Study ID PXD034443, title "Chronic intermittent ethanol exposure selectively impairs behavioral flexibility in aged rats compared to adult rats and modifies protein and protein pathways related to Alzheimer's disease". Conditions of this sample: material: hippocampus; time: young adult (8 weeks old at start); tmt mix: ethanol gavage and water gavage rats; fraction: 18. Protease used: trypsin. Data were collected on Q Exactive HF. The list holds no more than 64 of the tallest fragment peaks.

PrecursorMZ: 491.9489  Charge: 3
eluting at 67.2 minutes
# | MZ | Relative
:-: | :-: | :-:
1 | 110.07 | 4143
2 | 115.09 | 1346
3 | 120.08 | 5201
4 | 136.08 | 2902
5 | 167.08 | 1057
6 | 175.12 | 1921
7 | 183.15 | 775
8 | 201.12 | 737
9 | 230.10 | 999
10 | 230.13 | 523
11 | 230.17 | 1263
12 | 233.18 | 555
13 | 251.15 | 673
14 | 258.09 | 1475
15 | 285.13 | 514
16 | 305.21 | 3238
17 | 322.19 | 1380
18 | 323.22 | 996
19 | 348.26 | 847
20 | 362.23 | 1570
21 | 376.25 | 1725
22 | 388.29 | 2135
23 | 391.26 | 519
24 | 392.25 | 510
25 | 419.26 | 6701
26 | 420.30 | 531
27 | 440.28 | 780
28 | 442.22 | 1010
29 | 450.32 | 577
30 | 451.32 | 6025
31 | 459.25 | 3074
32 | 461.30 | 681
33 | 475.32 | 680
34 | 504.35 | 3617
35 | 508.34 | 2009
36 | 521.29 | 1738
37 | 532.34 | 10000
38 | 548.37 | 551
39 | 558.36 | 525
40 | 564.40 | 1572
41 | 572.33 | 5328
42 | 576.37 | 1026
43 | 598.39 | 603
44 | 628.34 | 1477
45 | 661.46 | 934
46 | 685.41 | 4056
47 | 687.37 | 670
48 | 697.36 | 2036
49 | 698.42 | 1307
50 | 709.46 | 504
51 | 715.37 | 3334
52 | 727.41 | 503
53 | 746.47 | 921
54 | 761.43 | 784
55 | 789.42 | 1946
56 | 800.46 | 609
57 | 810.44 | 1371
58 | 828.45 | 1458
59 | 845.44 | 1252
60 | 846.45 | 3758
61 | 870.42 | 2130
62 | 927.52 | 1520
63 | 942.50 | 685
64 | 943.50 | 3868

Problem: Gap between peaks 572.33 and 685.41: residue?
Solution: The peaks are 113.08 apart, matching leucine or isoleucine (L/I) with residue mass 113.08.

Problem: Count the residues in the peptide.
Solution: Residue count: 10.

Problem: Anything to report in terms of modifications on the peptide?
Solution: Yes, this peptide has a TMTpro tag on the N-terminus and carbamidomethylation on C5.

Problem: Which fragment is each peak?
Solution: 110.07 = imm(H); 120.08 = imm(F); 175.12 = y1; 230.10 = int(PC(+57.02)-CO); 230.13 = y3^2; 251.15 = int(LH); 258.09 = int(PC(+57.02)); 285.13 = int(HF); 305.21 = tag ion; 322.19 = y2; 362.23 = b1; 391.26 = a2; 419.26 = b2; 442.22 = y3-NH3; 459.25 = y3; 504.35 = a3; 532.34 = b3; 572.33 = y4; 685.41 = y5; 761.43 = a5; 789.42 = b5; 845.44 = y6; 942.50 = y7

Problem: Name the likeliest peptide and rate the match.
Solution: (+304.21)-GGLPC(+57.02)ILHFR 99%

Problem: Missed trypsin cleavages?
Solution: Missed sites: 0.